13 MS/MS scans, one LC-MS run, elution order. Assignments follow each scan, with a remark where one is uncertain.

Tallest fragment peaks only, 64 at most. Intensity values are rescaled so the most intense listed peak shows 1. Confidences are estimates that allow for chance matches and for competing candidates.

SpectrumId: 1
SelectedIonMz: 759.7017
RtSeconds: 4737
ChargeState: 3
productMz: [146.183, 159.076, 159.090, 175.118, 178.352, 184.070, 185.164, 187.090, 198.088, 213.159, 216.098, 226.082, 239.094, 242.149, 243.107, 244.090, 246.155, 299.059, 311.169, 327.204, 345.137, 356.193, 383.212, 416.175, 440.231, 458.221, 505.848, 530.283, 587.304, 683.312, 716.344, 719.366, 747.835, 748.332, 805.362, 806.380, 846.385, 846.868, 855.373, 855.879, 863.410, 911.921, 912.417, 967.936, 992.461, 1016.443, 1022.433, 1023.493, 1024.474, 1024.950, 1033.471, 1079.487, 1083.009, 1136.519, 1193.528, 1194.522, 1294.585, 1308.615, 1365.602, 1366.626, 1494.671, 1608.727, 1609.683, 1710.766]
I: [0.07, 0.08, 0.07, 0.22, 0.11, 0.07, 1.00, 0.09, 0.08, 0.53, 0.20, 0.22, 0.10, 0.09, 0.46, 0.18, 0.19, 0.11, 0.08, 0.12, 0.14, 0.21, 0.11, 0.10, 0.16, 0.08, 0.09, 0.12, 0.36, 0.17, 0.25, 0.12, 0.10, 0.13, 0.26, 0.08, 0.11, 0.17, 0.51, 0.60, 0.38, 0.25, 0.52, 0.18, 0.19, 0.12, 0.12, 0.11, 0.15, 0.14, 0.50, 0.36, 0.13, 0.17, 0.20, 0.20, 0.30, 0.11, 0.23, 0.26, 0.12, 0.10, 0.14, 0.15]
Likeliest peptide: IVNQLTNEATNSEFEFH[Carbamidomethyl]AR
Match confidence: 0.65
Alternative assignments: IVNQLTNEATNSEFE[Carbamidomethyl]FHAR (0.05)
Neutral mass: 2276.083 Da
Fragment ions for the first candidate: 175.118 y1 | 185.164 a2 | 198.088 int TN-H2O | 213.159 b2 | 216.098 int TN | 226.082 int NE-H2O | 242.149 int QL | 243.107 int NQ | 244.090 int NE | 246.155 y2 | 327.204 b3 | 345.137 int TNE | 356.193 int NQL | 416.175 int TNEA | 440.231 y3 | 458.221 int LTNE | 587.304 y4 | 683.312 y11(2+) | 716.344 y5 | 747.835 y12(2+) | 748.332 y12(2+) 13C | 846.385 y6-NH3 | 846.868 y14-NH3(2+) | 855.373 y14(2+) | 855.879 y14(2+) 13C | 863.410 y6 | 911.921 y15(2+) | 912.417 y15(2+) 13C | 992.461 y7 | 1024.474 y17-NH3(2+) | 1079.487 y8 | 1193.528 y9 | 1194.522 y9 13C | 1294.585 y10 | 1365.602 y11 | 1494.671 y12 | 1608.727 y13

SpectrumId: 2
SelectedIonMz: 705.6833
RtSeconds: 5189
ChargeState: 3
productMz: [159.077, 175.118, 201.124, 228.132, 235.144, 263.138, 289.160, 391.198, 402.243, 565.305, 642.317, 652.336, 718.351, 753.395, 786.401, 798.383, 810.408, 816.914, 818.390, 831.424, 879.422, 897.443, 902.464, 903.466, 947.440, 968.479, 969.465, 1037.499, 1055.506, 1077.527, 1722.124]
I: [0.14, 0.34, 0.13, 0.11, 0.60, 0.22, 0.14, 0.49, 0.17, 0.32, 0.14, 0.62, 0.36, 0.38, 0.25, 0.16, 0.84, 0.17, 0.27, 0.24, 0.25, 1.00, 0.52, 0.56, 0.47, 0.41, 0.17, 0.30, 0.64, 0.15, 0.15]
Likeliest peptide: YVQLGQEEISASGTSYLNR
Match confidence: 0.99
Precursor mass error: +0.0 ppm; Bonds covered: 14 of 18; Source protein: Regulator of nonsense transcripts 1 homolog (UPF1, Q9FJR0); Protein's organism: Arabidopsis thaliana; Neutral mass: 2114.028 Da; Order not fixed by the main ion series: Y1-V2, L4-E7
Fragment ions: 159.077 int SA | 175.118 y1 | 201.124 int IS | 228.132 int VQ | 235.144 a2 | 263.138 b2 | 289.160 y2 | 391.198 b3 | 402.243 y3 | 565.305 y4 | 652.336 y5 | 753.395 y6 | 810.408 y7 | 818.390 b7 | 879.422 y8-H2O | 897.443 y8 | 947.440 b8 | 968.479 y9 | 1037.499 y10-H2O | 1055.506 y10

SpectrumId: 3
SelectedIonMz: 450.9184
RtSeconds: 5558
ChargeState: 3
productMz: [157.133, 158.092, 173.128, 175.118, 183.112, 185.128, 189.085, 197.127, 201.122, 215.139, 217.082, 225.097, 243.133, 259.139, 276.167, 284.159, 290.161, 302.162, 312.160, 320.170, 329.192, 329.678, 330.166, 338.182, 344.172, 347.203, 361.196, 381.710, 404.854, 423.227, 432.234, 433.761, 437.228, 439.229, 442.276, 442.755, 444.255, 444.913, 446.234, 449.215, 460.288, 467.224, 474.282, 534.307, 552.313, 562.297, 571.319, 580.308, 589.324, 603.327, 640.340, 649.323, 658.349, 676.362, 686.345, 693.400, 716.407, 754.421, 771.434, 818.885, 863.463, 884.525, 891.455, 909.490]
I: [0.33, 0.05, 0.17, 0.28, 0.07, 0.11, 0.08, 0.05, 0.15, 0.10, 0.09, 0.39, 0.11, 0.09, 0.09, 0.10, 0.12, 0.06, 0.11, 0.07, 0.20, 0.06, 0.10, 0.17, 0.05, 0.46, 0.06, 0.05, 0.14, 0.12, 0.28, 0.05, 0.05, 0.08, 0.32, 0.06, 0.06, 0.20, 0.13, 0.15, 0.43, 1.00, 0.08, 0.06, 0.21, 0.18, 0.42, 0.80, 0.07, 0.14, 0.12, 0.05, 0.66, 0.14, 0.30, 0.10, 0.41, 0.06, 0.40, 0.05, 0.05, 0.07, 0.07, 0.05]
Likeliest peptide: HSLEILS[Dehydrated]ELATR
Match confidence: 0.70
Alternative assignments: HSLEILSE[Dehydrated]LATR (0.20)
Neutral mass: 1349.733 Da
Fragment ions for the first candidate: 157.133 int LA-CO | 158.092 y1-NH3 | 173.128 int SL-CO | 175.118 y1 | 183.112 int LS[Dehydrated] | 185.128 int LA | 201.122 int SL | 215.139 int LE-CO | 225.097 b2 | 243.133 int LE | 259.139 y2-NH3 | 276.167 y2 | 320.170 b3-H2O | 329.192 y3-H2O | 329.678 y6(2+) | 330.166 int SLE | 338.182 b3 | 347.203 y3 | 381.710 b7(2+) | 433.761 y8-H2O(2+) | 437.228 b8-H2O(2+) | 439.229 a4 | 442.276 y4-H2O | 444.913 parent-H2O(3+) | 446.234 b8(2+) | 449.215 b4-H2O | 460.288 y4 | 467.224 b4 | 552.313 a5 | 562.297 b5-H2O | 571.319 y5-H2O | 580.308 b5 | 589.324 y5 | 640.340 y6-H2O | 658.349 y6 | 771.434 y7 | 863.463 a8 | 884.525 y8 | 891.455 b8

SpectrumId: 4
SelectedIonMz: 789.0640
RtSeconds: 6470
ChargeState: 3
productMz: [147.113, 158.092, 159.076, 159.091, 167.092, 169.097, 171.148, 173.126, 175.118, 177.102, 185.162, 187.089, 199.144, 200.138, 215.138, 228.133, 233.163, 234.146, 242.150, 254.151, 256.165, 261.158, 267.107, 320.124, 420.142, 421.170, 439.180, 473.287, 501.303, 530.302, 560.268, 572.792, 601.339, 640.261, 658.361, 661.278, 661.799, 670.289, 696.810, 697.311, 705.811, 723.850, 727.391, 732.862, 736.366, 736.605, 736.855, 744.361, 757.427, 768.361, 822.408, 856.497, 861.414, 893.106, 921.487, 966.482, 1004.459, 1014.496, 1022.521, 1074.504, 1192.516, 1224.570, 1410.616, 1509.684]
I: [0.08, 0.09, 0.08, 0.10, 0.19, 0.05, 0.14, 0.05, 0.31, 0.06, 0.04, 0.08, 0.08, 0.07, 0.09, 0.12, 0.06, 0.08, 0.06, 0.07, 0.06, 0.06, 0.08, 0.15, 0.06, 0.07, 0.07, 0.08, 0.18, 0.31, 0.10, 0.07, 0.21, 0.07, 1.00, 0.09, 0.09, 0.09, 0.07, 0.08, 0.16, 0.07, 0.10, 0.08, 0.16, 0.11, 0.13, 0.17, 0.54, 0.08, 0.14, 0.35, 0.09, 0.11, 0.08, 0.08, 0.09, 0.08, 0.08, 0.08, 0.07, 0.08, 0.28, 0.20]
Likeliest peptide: SSYTIVDH[Carbamidomethyl]TYDAVVVGAGGAGLR
Match confidence: 0.35
Alternative assignments: SSYTIVDHTYD[Carbamidomethyl]AVVVGAGGAGLR (0.30)
Neutral mass: 2364.170 Da
Fragment ions for the first candidate: 158.092 y1-NH3 | 171.148 int VV-CO | 175.118 y1 | 199.144 int VV | 215.138 int TI | 228.133 int VGA | 242.150 int AGL | 256.165 int VVG | 320.124 b3-H2O | 421.170 b4-H2O | 439.180 b4 | 473.287 y5 | 530.302 y6 | 601.339 y7 | 658.361 y8 | 661.278 b11-H2O(2+) | 670.289 b11(2+) | 696.810 b12-H2O(2+) | 697.311 b12-H2O(2+) 13C | 705.811 b12(2+) | 757.427 y9 | 856.497 y10 | 1410.616 b12 | 1509.684 b13

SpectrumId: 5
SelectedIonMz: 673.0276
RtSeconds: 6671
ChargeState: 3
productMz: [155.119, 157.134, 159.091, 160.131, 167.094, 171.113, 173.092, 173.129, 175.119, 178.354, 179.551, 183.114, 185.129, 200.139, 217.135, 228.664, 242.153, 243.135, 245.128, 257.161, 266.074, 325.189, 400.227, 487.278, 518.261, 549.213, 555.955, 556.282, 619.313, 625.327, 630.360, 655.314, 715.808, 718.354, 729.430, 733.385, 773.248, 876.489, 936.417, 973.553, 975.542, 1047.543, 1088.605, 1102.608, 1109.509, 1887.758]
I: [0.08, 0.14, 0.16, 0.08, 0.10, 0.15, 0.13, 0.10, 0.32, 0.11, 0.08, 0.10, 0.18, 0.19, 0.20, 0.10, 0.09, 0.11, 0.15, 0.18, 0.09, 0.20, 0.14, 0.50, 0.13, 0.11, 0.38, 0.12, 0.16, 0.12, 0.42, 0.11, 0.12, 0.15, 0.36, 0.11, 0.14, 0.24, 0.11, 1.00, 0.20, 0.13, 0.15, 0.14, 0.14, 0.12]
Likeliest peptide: LATAQVETTEPFVNEIVR
Match confidence: 0.90
Precursor mass error: +4.1 ppm; Bonds covered: 7 of 17; Neutral mass: 2016.061 Da; Order not fixed by the main ion series: L1-A2, T3-T9, N14-V17
Fragment ions: 157.134 a2 | 173.092 int AT | 175.119 y1 | 185.129 b2 | 217.135 int PF-CO | 243.135 int EI | 245.128 int PF | 257.161 y2-NH3 | 487.278 y8(2+) | 630.360 y5 | 729.430 y6 | 876.489 y7 | 973.553 y8 | 1102.608 y9

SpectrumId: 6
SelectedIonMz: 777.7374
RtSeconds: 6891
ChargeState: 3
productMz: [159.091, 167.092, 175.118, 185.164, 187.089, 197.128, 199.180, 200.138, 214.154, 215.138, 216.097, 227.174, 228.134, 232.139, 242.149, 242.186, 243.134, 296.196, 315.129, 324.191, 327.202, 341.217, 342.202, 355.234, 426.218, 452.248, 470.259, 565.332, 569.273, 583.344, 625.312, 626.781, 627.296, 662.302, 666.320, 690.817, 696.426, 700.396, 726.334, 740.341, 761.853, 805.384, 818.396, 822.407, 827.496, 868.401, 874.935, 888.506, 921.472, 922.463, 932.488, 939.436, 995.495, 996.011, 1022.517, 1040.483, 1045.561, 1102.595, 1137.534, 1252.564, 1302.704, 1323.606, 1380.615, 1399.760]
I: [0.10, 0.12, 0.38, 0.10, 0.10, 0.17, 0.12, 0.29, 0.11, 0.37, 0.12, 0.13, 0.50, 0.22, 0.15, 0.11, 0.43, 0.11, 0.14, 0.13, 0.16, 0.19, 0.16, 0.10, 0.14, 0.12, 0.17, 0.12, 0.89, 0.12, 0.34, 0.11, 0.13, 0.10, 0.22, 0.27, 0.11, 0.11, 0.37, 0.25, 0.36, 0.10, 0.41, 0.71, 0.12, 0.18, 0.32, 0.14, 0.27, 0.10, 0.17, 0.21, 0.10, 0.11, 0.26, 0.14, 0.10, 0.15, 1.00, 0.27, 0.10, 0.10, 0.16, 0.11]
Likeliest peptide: ELVQILLAAGADPTAQDAQH[Carbamidomethyl]GR
Match confidence: 0.90
Precursor mass error: -3.2 ppm; Bonds covered: 19 of 21; Neutral mass: 2330.190 Da; Order not fixed by the main ion series: E1-L2, A18-Q19
Fragment ions: 175.118 y1 | 199.180 int IL-CO | 200.138 int VQ-CO | 214.154 int QI-CO | 215.138 a2 | 227.174 int IL | 228.134 int VQ | 232.139 y2 | 242.149 int QI | 243.134 b2 | 315.129 int AQD | 324.191 b3-H2O | 341.217 int LVQ | 342.202 b3 | 355.234 int QIL | 426.218 y3 | 452.248 b4-H2O | 470.259 b4 | 565.332 b5-H2O | 569.273 y10(2+) | 583.344 b5 | 625.312 y5 | 626.781 y11(2+) | 662.302 y12(2+) | 690.817 y13(2+) | 696.426 b6 | 726.334 y14(2+) | 740.341 y6 | 761.853 y15(2+) | 818.396 y16(2+) | 868.401 y7 | 874.935 y17(2+) | 922.463 y18-H2O(2+) | 939.436 y8 | 995.495 y19(2+) | 1040.483 y9 | 1137.534 y10 | 1252.564 y11 | 1323.606 y12 | 1380.615 y13

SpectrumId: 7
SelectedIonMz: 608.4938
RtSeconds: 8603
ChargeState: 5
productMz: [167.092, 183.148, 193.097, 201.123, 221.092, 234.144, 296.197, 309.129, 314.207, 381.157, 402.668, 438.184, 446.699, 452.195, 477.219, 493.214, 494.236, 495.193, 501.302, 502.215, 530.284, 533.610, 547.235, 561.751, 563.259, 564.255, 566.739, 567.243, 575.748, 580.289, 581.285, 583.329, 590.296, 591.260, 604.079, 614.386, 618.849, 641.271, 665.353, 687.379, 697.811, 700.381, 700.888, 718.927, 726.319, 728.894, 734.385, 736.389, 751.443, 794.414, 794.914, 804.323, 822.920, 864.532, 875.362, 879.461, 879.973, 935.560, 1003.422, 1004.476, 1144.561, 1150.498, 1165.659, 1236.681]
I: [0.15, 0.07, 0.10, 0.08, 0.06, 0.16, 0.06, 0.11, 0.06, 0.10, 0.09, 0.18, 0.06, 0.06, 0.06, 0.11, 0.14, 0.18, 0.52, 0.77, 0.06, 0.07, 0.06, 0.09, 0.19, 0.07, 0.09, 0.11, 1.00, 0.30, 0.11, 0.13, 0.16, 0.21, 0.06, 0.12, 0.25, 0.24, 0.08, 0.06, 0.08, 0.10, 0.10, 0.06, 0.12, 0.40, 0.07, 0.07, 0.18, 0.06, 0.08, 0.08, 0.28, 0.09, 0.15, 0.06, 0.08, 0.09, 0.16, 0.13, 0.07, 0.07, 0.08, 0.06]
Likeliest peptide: EHH[Carbamidomethyl]DDLAQFMLGMGYATEALHLPGISK
Match confidence: 0.25
Alternative assignments: EH[Carbamidomethyl]HDDLAQFMLGMGYATEALHLPGISK (0.25); [Carbamidomethyl]-EHHDDLAQFMLGMGYATEALHLPGISK (0.10); E[Carbamidomethyl]HHDDLAQFMLGMGYATEALHLPGISK (0.05)
Neutral mass: 3037.433 Da
Fragment ions for the first candidate: 193.097 int GY-CO | 201.123 int IS | 221.092 int GY | 234.144 y2 | 402.668 b6(2+) | 438.184 b7(2+) | 493.214 b8-H2O(2+) | 501.302 y5 | 502.215 b8(2+) | 547.235 b14(3+) | 566.739 b9-H2O(2+) | 567.243 b9-NH3(2+) | 575.748 b9(2+) | 583.329 y11(2+) | 614.386 y6 | 618.849 y12(2+) | 641.271 b10(2+) | 697.811 b11(2+) | 700.381 y13(2+) | 700.888 y13(2+) 13C | 726.319 b12(2+) | 728.894 y14(2+) | 751.443 y7 | 794.414 y15(2+) | 794.914 y15(2+) 13C | 804.323 b6 | 822.920 y16(2+) | 864.532 y8 | 875.362 b7 | 879.461 y17(2+) | 935.560 y9 | 1003.422 b8 | 1150.498 b9 | 1165.659 y11 | 1236.681 y12

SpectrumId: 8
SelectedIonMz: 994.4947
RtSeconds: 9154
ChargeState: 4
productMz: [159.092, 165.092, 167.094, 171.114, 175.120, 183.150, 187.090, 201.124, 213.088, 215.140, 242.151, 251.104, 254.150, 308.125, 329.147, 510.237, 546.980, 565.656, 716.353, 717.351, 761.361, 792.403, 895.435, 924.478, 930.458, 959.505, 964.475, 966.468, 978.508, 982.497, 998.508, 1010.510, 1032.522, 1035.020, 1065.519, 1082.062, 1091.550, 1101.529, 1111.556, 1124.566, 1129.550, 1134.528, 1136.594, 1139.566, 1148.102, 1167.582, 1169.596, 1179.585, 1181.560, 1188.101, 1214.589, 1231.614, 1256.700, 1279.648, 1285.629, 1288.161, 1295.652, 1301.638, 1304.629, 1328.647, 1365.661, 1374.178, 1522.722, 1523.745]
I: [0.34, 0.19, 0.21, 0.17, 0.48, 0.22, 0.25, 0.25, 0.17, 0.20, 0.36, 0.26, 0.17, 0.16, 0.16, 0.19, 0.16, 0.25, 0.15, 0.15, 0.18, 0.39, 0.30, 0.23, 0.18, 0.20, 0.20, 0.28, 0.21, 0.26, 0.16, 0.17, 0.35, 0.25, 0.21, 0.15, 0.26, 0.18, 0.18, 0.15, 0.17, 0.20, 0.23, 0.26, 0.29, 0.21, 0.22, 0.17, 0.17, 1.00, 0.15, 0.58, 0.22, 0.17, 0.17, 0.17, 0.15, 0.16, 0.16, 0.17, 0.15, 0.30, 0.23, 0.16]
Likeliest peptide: AVENGPDLSVFVGDLSPDVTDVLLH[Carbamidomethyl]ETFSDRYPSVK
Match confidence: 0.40
Neutral mass: 3973.950 Da
Fragment ions: 171.114 b2 | 792.403 y20(3+) | 924.478 y15(2+) | 964.475 b10-H2O | 982.497 b10 | 998.508 y26(3+) | 1032.522 y17(2+) | 1082.062 y18(2+) | 1111.556 b11-H2O | 1129.550 b11 | 1136.594 y30(3+) | 1139.566 y19(2+) | 1179.585 y20-NH3(2+) | 1188.101 y20(2+) | 1231.614 y21(2+) | 1279.648 y22-NH3(2+) | 1285.629 b13 | 1288.161 y22(2+) | 1328.647 y11 | 1365.661 y24-NH3(2+) | 1374.178 y24(2+) | 1522.722 y12

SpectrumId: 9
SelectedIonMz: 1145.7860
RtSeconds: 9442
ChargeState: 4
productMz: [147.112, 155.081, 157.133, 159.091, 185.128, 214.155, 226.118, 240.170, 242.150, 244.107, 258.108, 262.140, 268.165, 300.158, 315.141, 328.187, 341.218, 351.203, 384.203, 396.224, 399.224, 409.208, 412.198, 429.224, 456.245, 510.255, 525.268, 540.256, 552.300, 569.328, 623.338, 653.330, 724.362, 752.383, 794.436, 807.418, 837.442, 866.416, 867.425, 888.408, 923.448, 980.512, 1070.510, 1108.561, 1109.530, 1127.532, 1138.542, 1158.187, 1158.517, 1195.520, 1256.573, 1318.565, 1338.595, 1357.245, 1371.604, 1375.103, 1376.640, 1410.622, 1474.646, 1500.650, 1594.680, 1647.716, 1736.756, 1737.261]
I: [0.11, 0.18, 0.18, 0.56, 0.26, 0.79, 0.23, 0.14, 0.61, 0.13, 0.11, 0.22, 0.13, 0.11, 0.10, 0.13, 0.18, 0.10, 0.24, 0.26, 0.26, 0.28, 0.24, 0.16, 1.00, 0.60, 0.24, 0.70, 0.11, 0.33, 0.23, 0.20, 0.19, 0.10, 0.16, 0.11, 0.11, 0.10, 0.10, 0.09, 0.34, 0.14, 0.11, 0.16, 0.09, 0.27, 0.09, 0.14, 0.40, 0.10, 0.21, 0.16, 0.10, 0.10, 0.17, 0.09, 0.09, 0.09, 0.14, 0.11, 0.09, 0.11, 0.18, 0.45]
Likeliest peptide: [Carbamidomethyl]-ALVDLPAGWQPGIQEGAALWDEEWDKFEDEGFGNEITFDK
Match confidence: 0.70
Neutral mass: 4579.115 Da
Fragment ions: 147.112 y1 | 155.081 int PG | 157.133 int AL-CO | 159.091 W immonium | 185.128 int AL | 214.155 a2 | 226.118 int QP | 242.150 b2 | 244.107 int GW | 258.108 int QE | 262.140 y2 | 268.165 int PGI | 328.187 int LVD | 341.218 b3 | 396.224 int QPGI | 409.208 y3 | 412.198 int WQP | 456.245 b4 | 510.255 y4 | 525.268 int PGIQE | 540.256 int PAGWQ | 569.328 b5 | 623.338 y5 | 752.383 y6 | 794.436 b8 | 866.416 y7 | 867.425 y7 13C | 888.408 y15(2+) | 923.448 y8 | 980.512 b9 | 1070.510 y9 | 1109.530 y10-H2O | 1127.532 y10 | 1158.187 y30(3+) | 1158.517 y30(3+) 13C | 1256.573 y11 | 1318.565 y21(2+) | 1371.604 y12 | 1375.103 y22(2+) | 1410.622 y23(2+) | 1474.646 y25(2+) | 1500.650 y13 | 1594.680 y27-NH3(2+) | 1647.716 y14

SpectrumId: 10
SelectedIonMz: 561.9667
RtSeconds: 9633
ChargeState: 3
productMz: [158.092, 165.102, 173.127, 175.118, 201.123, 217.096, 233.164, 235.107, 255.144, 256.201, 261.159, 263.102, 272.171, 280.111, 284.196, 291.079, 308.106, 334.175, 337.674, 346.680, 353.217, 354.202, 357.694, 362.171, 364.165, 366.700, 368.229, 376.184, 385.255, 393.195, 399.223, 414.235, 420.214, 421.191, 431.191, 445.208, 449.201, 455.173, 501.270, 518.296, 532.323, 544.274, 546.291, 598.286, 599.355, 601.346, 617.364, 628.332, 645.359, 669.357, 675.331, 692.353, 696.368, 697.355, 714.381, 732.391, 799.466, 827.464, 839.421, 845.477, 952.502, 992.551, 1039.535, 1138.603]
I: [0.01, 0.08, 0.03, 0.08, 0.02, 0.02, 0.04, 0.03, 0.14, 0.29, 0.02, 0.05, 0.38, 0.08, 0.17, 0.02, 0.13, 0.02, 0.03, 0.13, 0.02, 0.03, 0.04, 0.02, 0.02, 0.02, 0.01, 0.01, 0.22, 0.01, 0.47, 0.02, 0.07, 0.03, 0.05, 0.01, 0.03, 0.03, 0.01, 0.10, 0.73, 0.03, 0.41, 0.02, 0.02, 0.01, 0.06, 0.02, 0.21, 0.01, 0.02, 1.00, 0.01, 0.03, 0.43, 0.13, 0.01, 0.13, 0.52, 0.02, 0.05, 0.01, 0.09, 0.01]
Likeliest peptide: [Carbamidomethyl]-LLDFVSLFC[Carbamidomethyl]FIPR
Match confidence: 0.75
Neutral mass: 1682.878 Da
Fragment ions: 158.092 y1-NH3 | 173.127 int SL-CO | 175.118 y1 | 201.123 int SL | 233.164 int LF-CO | 235.107 int DF-CO | 255.144 y2-NH3 | 256.201 a2 | 261.159 int LF | 263.102 int DF | 272.171 y2 | 280.111 int FC[Carbamidomethyl]-CO | 284.196 b2 | 308.106 int FC[Carbamidomethyl] | 334.175 int FVS | 346.680 y5(2+) | 362.171 int DFV | 368.229 y3-NH3 | 376.184 int LDF | 385.255 y3 | 399.223 b3 | 420.214 y6(2+) | 421.191 int LFC[Carbamidomethyl] | 449.201 int DFVS | 455.173 int FC[Carbamidomethyl]F | 518.296 a4 | 532.323 y4 | 546.291 b4 | 617.364 a5 | 645.359 b5 | 675.331 y5-NH3 | 692.353 y5 | 714.381 b6-H2O | 732.391 b6 | 827.464 b7-H2O | 839.421 y6 | 845.477 b7 | 952.502 y7 | 992.551 b8 | 1039.535 y8 | 1138.603 y9

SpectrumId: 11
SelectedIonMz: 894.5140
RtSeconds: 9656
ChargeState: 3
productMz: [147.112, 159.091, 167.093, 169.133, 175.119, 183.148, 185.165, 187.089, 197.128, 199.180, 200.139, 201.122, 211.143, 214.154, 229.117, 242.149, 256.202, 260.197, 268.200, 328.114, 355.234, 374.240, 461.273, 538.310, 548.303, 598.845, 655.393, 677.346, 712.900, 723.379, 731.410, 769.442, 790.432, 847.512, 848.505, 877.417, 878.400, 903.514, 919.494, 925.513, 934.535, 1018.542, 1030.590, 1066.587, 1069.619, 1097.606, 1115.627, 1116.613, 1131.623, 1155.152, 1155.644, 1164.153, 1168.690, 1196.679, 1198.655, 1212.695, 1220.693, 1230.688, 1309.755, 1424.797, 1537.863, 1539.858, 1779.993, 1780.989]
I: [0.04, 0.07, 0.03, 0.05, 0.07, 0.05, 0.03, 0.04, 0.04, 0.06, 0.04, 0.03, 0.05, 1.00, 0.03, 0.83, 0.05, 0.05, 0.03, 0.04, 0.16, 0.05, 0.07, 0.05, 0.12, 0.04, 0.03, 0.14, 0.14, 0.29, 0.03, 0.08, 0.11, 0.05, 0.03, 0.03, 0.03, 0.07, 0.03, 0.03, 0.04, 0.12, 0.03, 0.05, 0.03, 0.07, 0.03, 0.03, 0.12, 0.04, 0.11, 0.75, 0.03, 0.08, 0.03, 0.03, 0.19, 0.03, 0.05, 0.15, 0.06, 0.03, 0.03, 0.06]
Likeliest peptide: [Carbamidomethyl]-ALLPVANRPVLSYVLDLLESSNLK
Match confidence: 0.75
Neutral mass: 2680.520 Da
Fragment ions: 147.112 y1 | 169.133 int PV-CO | 183.148 int LP-CO | 197.128 int PV | 201.122 int LS | 211.143 int LP | 214.154 a2 | 229.117 int LD | 242.149 b2 | 260.197 y2 | 355.234 b3 | 374.240 y3 | 461.273 y4 | 538.310 int PVANR | 548.303 y5 | 677.346 y6 | 790.432 y7 | 903.514 y8 | 1018.542 y9 | 1115.627 y20(2+) | 1131.623 y10 | 1155.152 y21-H2O(2+) | 1155.644 y21-NH3(2+) | 1164.153 y21(2+) | 1220.693 y22(2+) | 1230.688 y11

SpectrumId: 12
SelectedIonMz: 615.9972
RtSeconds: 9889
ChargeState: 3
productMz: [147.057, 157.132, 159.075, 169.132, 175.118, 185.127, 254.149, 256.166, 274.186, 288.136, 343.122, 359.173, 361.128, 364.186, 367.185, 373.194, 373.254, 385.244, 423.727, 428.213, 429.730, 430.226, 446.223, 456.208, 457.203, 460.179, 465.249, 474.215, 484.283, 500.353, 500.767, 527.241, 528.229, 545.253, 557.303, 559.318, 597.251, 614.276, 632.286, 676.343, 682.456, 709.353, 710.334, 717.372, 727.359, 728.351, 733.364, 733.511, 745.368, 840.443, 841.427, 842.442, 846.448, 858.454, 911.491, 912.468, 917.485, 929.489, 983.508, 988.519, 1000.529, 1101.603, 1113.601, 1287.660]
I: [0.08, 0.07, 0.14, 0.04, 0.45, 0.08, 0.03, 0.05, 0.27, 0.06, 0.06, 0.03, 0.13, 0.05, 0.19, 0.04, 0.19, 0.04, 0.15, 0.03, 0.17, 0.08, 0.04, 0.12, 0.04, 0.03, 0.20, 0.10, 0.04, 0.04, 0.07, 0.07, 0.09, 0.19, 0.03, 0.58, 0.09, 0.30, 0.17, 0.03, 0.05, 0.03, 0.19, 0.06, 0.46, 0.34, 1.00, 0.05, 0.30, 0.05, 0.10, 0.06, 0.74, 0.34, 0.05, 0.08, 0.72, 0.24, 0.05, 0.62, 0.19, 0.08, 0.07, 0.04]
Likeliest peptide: unknown
Neutral mass: 1844.970 Da

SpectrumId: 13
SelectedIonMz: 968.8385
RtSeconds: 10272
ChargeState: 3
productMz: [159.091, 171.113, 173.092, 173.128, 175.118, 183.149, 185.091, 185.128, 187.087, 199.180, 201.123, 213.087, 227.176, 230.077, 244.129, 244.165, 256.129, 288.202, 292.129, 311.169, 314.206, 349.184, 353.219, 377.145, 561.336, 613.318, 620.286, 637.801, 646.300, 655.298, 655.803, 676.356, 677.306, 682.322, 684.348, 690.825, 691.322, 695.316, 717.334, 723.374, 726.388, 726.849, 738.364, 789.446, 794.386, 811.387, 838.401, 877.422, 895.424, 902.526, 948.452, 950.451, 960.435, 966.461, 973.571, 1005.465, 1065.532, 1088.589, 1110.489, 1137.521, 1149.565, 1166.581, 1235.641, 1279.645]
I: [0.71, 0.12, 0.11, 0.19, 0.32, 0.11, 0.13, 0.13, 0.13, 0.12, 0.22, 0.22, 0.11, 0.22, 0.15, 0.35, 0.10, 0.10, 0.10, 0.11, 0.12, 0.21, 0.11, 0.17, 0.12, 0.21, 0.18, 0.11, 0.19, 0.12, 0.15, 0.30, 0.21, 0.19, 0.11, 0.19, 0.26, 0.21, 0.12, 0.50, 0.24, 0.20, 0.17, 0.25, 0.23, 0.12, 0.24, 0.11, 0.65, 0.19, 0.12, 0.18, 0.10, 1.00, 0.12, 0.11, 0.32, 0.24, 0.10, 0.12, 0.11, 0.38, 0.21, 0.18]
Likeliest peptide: LALDEAIILAWTNDEFDALLDLVSSR picked at isotope +1
Match confidence: 0.70
Alternative assignments: LALDEAIILAWTN[Deamidated]DEFDALLDLVSSR (0.15)
Neutral mass: 2903.494 Da (M+1 peak)
Fragment ions for the first candidate: 159.091 W immonium | 175.118 y1 | 185.128 b2 | 349.184 y3 | 561.336 y5 | 613.318 b6 | 676.356 y6 | 789.446 y7 | 902.526 y8 | 973.571 y9 | 1088.589 y10 | 1235.641 y11

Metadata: The analysed material came from Arabidopsis thaliana. The study determines the structure and flexibility of the plant TPLATE endocytic complex by integrative structural approaches including crosslinking mass spectrometry. Peptides were generated by digestion with trypsin.